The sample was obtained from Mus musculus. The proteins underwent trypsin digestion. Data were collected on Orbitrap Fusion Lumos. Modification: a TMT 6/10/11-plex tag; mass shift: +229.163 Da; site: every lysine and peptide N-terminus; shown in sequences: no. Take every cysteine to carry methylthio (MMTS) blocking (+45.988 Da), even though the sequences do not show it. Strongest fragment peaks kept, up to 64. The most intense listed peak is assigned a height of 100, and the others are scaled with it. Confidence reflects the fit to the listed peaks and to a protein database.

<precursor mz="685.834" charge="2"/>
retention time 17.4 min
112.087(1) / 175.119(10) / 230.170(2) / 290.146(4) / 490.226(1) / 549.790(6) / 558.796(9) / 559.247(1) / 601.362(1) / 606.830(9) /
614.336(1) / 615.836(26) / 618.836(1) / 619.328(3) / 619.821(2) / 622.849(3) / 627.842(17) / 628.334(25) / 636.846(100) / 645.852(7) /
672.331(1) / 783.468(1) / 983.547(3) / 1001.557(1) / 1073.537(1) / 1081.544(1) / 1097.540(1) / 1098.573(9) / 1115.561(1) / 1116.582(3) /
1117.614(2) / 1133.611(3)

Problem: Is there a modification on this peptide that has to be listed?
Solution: Yes: phosphorylation on S6.

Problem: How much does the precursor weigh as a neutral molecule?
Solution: 1369.653 Da, which is the difference m/z − 1.00728 multiplied by 2.

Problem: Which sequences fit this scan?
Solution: AGSRLS[+79.9663]AEDR, 0.99

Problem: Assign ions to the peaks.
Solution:
mz,ion
112.087,immonium R-NH3
175.119,y1+
230.170,cleaved tag
290.146,y2+
490.226,y4+
549.790,b9-H3PO4++
559.247,y5-H3PO4+
601.362,b4+
636.846,p-H3PO4++
672.331,y6-H3PO4+
783.468,b6-H3PO4+
983.547,b8-H3PO4+
1098.573,b9-H3PO4+

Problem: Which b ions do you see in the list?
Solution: b4.

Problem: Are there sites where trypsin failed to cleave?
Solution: 1 missed, following R4.